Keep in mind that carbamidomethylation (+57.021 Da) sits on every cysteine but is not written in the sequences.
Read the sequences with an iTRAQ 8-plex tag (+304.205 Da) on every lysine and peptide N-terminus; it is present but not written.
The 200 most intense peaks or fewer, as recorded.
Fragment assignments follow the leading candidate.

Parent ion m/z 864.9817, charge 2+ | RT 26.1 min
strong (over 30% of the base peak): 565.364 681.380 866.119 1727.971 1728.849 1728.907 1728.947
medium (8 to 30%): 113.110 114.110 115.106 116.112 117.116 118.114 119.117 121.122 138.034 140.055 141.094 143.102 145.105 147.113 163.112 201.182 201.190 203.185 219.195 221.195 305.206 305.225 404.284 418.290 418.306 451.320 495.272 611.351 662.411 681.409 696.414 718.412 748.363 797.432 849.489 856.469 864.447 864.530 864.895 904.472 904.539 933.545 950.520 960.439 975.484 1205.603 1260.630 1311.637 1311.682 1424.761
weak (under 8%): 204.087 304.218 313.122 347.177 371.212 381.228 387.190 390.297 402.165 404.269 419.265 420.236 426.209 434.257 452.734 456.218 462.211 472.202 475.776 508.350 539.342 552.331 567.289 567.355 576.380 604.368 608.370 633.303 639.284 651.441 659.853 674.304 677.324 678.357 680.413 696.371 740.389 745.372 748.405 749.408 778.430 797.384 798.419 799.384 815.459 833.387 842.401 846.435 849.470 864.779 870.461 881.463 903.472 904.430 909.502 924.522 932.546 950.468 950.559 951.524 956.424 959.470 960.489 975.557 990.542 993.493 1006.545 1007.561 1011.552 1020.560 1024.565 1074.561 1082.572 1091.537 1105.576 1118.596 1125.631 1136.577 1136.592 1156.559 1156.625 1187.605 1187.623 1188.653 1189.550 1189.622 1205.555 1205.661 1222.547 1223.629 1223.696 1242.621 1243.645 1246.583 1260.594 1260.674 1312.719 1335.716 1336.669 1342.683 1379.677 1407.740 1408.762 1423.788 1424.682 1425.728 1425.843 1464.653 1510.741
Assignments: y1 +K 451.320, y2 +C 611.351, y3 +E 740.389, y6 +TLG 1011.552, y8 +WN 1311.682, b1 +L 418.290, b2 +W 604.368, b3 +N 718.412, b5 +TL 932.546, b7 +GE 1118.596, b8-H2O 1260.630, a1 390.297, a2 576.380, precursor-NH3^2 856.469, precursor 1728.947, reporter 113.110, reporter 114.110, reporter 115.106, reporter 116.112, reporter 117.116, reporter 118.114, reporter 119.117, reporter 121.122
Best candidate: LWNTLGECK
Reliability: 0.90
Modifications: only the fixed ones
Calculated monoisotopic mass: 1727.9490 Da
Matched intensity: 22%
Bond coverage: 7 of 8
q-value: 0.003
Taxon: Arachis hypogaea
Order not fixed by the main ion series: T4-L5

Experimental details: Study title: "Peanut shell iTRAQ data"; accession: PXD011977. This one is from Arachis hypogaea. Recorded for this sample: run type: fraction series; material: shell; extract: high-pH reversed-phase peptide fraction; itraq channels: mixed treatment conditions. Protein digestion was performed with trypsin. For these measurements the instrument was TripleTOF 5600.